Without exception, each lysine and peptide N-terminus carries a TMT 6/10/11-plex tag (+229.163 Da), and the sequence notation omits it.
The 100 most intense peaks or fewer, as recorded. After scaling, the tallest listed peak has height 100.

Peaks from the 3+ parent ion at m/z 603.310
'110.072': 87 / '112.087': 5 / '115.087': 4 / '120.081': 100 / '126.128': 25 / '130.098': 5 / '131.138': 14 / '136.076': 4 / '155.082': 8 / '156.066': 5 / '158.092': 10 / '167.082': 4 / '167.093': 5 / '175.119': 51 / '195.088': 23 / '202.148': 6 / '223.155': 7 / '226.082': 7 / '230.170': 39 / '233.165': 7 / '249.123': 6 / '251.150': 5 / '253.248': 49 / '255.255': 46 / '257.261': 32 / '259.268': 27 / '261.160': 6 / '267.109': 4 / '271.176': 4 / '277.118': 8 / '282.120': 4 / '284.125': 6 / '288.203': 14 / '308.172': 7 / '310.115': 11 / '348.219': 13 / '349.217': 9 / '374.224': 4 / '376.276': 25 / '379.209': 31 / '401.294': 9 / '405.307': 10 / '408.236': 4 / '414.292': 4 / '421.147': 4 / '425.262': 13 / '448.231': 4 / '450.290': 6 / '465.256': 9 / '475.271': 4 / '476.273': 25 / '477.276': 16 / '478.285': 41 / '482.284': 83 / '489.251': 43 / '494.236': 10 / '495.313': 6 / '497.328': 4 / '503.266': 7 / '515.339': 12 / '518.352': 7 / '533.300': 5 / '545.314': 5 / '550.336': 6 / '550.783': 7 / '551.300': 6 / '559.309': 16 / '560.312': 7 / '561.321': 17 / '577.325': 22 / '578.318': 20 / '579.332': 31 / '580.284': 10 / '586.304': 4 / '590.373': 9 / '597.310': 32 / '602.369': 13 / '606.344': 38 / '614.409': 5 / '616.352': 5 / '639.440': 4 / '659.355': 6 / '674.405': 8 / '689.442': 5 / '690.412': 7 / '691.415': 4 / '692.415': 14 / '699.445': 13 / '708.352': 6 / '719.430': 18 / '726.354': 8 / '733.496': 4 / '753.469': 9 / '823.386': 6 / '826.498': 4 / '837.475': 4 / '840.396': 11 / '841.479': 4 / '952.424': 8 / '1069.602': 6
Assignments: y1 (175.119), y3 (379.209), y4 (494.236), y7 (823.386), b2 (478.285), b3 (606.344), b4 (719.430), b7^2 (550.783), y1-NH3 (158.092), a2 (450.290), parent-H2O^3 (597.310), imm H (110.072), imm R-NH3 (112.087), imm F (120.081), intact tag (230.170), reporter (126.128), reporter (131.138)
Possible sequences:
  FTQLHEDLTN[+0.9840]GFR [99%]
Modified residues: deamidation on N10
Theoretical neutral mass: 1806.9104 Da
Share of listed intensity explained: 36%
Cleavages seen: 8 of 12
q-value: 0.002
From protein: V-type proton ATPase catalytic subunit A (KIW84_076861, A0A9D4VYX9)
Organism: Pisum sativum
Neutral mass: 1806.908 Da

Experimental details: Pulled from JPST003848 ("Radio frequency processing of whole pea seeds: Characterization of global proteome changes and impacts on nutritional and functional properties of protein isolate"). The material is from Lathyrus oleraceus subsp. oleraceus. Experimental condition: material: seed protein isolate. Cleavage enzyme: trypsin. The spectra were recorded on Q Exactive.